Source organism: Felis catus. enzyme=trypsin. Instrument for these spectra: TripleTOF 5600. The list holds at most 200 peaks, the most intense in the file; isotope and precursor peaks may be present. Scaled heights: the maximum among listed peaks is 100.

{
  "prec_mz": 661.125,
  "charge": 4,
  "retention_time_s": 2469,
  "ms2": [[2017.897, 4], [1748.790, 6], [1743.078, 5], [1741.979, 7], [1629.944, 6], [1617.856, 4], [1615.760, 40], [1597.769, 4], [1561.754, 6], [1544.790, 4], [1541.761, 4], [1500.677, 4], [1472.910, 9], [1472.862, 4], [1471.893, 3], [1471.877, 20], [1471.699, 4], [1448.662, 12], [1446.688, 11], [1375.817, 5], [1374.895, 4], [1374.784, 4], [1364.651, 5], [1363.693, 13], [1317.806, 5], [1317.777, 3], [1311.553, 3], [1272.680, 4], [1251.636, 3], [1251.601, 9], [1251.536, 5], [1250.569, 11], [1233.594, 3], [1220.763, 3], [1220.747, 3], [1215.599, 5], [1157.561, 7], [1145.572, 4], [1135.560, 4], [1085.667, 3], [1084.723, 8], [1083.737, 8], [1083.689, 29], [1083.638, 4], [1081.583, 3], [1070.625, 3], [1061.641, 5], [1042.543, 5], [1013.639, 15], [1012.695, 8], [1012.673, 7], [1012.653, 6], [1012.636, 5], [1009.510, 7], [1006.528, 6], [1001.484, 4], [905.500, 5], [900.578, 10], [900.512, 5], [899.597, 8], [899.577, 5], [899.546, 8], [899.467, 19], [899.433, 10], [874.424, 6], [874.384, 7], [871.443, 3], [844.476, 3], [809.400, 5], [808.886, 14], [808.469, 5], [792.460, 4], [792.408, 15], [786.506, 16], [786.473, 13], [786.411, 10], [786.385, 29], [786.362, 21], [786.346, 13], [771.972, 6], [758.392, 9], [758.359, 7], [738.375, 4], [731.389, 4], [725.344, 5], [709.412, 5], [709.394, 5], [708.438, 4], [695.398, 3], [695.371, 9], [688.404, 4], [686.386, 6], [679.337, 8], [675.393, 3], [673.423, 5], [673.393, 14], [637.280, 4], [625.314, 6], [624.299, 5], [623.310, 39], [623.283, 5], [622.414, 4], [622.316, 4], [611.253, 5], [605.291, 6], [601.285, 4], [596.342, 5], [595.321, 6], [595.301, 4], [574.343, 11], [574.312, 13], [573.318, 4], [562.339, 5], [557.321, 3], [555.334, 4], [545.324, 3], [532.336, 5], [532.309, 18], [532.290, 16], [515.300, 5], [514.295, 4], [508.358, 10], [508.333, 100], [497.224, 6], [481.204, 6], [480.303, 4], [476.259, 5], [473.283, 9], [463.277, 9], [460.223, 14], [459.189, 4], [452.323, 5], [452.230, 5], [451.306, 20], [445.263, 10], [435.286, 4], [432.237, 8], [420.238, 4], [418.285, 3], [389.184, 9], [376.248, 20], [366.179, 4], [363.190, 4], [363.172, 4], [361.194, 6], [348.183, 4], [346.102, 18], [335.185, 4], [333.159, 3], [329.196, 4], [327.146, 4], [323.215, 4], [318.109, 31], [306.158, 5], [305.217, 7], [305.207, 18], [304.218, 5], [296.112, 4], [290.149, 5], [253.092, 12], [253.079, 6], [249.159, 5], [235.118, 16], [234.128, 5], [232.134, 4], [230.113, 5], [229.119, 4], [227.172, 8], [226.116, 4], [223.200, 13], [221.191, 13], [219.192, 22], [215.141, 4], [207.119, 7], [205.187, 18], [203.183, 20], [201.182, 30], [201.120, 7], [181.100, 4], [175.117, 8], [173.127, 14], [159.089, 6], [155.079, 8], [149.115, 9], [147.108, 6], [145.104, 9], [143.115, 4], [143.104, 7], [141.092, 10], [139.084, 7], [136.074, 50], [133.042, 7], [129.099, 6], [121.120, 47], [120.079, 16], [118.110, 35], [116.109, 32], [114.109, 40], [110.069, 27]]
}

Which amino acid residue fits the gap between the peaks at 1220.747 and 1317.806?
Here the gap is 97.059, a match for proline (P) with its residue mass of 97.053.

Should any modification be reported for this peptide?
Yes. Modification(s): an iTRAQ 8-plex tag on the N-terminus and carbamidomethylation on C3.

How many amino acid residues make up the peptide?
22 amino acid residues.

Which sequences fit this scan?
1. (+304.21)-ASC(+57.02)YLLSAPGPHALLLVTQLGR | 99%

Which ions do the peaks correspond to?
110.069: imm H
114.109: tag reporter
116.109: tag reporter
118.110: tag reporter
121.120: tag reporter
133.042: imm C(cam)
136.074: imm Y
175.117: y1
306.158: PHA internal
376.248: b1
435.286: a2
445.263: b2-18
463.277: b2
473.283: y4
573.318: PGPHAL internal
595.321: a3
605.291: b3-18
623.310: b3
673.393: y6
771.972: y15(2+)
786.385: b4
786.473: y7
899.467: b5
899.577: y8
1012.653: y9
1081.583: b7-18
1083.689: y10
1220.747: y11
1317.806: y12
1471.877: y14
1629.944: y16

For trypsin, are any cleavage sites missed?
The peptide contains none.

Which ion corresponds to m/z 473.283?
You are looking at y4 at m/z 473.283, which corresponds to the last 4 residues (QLGR), charge 1+.

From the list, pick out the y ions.
y1, y4, y6, y7, y8, y9, y10, y11, y12, y14, y15 and y16.

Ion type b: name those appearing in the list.
b1, b2, b3, b4 and b5.